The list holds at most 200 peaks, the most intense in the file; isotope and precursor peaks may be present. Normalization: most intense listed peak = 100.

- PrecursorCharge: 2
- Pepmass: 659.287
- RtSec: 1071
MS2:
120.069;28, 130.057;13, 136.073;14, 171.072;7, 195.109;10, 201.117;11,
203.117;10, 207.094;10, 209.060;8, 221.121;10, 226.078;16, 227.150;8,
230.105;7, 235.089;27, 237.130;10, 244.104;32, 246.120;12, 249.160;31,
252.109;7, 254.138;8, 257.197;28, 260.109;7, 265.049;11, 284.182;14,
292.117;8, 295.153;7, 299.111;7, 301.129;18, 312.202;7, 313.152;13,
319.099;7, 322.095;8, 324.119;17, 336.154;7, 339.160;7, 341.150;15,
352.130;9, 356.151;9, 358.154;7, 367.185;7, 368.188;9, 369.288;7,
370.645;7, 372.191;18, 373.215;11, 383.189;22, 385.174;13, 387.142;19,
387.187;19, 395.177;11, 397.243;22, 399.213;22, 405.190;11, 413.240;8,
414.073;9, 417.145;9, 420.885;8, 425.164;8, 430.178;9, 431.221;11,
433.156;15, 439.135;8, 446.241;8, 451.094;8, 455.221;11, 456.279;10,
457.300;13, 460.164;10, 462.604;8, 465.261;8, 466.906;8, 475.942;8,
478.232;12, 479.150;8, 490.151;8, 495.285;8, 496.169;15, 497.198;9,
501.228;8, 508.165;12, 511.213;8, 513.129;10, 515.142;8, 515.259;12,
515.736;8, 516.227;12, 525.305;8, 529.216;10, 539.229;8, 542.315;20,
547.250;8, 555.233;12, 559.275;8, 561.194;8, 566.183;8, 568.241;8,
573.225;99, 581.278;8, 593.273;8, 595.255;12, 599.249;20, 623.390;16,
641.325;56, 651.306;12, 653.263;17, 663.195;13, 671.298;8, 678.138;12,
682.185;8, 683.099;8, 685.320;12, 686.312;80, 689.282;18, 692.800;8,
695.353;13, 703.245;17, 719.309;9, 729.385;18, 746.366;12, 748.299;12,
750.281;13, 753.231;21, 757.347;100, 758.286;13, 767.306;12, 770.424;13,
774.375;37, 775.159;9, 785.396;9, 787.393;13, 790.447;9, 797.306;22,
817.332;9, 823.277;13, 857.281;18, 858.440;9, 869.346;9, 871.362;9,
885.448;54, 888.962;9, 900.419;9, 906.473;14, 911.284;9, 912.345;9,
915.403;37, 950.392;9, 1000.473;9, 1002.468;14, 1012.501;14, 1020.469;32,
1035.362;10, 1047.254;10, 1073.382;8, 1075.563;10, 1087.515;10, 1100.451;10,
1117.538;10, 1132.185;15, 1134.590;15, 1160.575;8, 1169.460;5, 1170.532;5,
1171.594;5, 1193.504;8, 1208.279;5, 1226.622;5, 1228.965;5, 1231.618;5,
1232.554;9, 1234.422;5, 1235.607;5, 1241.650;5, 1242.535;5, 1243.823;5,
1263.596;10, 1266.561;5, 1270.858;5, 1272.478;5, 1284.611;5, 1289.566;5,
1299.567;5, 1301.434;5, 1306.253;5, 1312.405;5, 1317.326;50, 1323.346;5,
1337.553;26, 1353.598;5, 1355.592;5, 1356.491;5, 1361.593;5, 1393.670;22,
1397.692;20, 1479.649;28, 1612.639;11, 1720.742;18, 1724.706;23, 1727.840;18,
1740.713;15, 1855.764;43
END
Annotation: no ion series assigned
Proposed peptide: unidentified

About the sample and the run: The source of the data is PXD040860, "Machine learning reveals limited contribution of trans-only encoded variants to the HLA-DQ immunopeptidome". The sample analysed here came from Homo sapiens. Conditions of this sample: run type: fraction series; strain: IHW09084; material: HLA-homozygous B lymphoblastoid cells; medium: RPMI with 15% fetal bovine serum and sodium pyruvate; extract: HLA-DQ-bound peptides (SPVL3 antibody affinity eluate); fraction: RP-HPLC fraction 19. No enzymatic digestion preceded the measurement of these peptides. Instrument used: TripleTOF 5600.